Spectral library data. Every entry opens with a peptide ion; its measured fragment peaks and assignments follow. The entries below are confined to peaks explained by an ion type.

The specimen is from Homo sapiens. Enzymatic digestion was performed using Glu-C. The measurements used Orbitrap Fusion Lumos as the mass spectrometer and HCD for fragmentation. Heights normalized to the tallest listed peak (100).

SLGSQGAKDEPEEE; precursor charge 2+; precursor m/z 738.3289
102.055 11 immonium E
130.050 8 y1-H2O
148.061 33 y1
173.129 100 a2
199.109 10 EP-CO internal
201.124 52 b2
227.104 27 EP internal
258.146 21 b3
259.094 71 y2-H2O
277.104 14 y2
345.178 9 b4
356.147 25 EPE internal
455.225 7 b5-H2O
485.191 12 y4-H2O
503.201 49 y4
844.421 11 b9
875.364 15 y7
955.449 7 b10-H2O
973.462 59 b10
985.416 8 y9-H2O
1003.425 50 y9
1114.458 16 y10-NH3
1199.556 30 b12
1218.518 10 y11
1257.528 9 y12-H2O
1275.538 32 y12
Conf.: very high, 99%

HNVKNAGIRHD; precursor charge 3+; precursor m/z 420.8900
110.071 100 immonium H
252.110 17 b2
288.649 13 b5-NH3 2+
333.168 10 b3-H2O
351.178 8 b3
415.214 7 precursor-NH3 3+
597.311 19 y5
668.347 18 y6
704.348 18 b7-NH3
782.392 11 y7
Conf.: very high, 99%